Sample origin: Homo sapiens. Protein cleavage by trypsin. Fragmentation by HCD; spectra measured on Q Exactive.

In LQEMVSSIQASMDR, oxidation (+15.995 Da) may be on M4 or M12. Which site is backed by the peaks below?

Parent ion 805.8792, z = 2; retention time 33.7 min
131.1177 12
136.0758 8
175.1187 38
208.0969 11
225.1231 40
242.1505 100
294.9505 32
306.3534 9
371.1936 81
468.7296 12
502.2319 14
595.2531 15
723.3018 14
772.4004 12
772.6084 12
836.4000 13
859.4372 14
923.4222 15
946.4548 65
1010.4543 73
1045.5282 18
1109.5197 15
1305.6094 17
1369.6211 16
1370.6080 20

The modification is placed on M12, which gives LQEMVSSIQASM(ox)DR. M12, not M4, is consistent with y8 at 923.4222, y9 at 1010.4543 and y10 at 1109.5197.

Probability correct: 0.99
Matched peaks: 175.1187 y1, 595.2531 y5, 723.3018 y6, 836.4000 y7, 923.4222 y8, 1010.4543 y9, 1109.5197 y10, 1369.6211 y12, 242.1505 b2, 371.1936 b3, 502.2319 b4, 946.4548 y9-CH4SO, 1045.5282 y10-CH4SO, 1305.6094 y12-CH4SO, 225.1231 b2-NH3